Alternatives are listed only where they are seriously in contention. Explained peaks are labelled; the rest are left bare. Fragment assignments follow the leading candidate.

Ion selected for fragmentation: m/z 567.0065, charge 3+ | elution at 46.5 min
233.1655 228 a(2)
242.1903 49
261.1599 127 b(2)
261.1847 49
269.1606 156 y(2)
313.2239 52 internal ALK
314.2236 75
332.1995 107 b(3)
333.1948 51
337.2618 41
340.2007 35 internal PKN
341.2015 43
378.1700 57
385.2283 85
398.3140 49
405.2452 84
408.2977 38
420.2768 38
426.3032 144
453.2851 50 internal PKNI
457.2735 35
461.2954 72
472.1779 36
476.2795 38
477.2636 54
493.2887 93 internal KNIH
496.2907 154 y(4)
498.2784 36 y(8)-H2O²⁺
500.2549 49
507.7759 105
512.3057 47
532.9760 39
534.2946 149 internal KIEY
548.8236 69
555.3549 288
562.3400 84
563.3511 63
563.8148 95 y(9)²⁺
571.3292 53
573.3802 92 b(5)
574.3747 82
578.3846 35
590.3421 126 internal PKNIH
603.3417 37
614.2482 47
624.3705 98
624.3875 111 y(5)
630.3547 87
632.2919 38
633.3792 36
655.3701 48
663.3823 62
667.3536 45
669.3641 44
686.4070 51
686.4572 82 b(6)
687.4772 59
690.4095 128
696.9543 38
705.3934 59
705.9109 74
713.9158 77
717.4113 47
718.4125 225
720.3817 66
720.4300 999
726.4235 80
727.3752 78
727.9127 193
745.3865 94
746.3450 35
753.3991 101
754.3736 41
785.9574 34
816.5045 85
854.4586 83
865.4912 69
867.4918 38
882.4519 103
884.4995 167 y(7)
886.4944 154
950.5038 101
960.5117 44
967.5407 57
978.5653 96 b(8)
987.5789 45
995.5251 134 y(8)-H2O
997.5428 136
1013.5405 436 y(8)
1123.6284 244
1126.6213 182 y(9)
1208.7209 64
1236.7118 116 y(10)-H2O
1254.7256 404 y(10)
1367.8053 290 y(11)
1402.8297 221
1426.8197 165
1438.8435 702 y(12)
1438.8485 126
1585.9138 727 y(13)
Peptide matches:
1) LFALKIEYPKNIHL | 0.99
Mods: none
Calculated monoisotopic mass: 1697.9869 Da
Matched intensity: 42%
Bonds covered: 11 of 13
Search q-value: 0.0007
Observed mass: 1697.998 Da
Residues the ladder does not order: N11-I12, H13-L14

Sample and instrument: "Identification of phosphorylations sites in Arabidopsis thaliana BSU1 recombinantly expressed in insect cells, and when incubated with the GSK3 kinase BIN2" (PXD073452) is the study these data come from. Sample organism: Arabidopsis thaliana. Proteolysis: chymotrypsin.